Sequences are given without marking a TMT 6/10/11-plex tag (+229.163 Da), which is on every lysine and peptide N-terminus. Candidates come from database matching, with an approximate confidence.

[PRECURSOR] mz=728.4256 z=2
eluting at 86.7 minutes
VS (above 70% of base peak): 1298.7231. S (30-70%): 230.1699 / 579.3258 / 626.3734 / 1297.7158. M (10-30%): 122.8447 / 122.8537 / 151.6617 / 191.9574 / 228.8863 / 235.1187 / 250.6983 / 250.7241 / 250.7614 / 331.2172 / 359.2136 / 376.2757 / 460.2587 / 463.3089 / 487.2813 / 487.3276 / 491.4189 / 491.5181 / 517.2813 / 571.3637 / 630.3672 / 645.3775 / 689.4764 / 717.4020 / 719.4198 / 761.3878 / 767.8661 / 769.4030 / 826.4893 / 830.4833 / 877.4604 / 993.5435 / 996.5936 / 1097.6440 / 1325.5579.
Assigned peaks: 230.1699 is whole tag, 331.2172 is a(1), 359.2136 is b(1), 376.2757 is y(1), 460.2587 is b(2), 463.3089 is y(2), 517.2813 is b(3), 626.3734 is y(3), 630.3672 is b(4), 717.4020 is b(5), 719.4198 is prec-H2O++, 826.4893 is y(5), 830.4833 is b(6), 993.5435 is b(7), 996.5936 is y(7), 1097.6440 is y(8)
Top candidate: ETGLSIYSK, almost certain, 99%
Calculated mass: 1454.8386 Da; Mass error: -1.4 ppm; Intensity explained: 39%; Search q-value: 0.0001

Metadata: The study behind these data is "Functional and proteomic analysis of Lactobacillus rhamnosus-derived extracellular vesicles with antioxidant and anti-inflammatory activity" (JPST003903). The sample analysed here came from Lacticaseibacillus rhamnosus. Recorded for this sample: strain: BS-Pro-8 (KCTC 15876BP); material: bacterial vesicles (extracellular vesicles and cell-derived vesicles, pooled); method: TMT 6-plex, nano-LC C18, Orbitrap Exploris 480; tmt channels: extracellular vesicles and cell-derived vesicles. Peptides were generated by digestion with trypsin. The fragments were produced by HCD.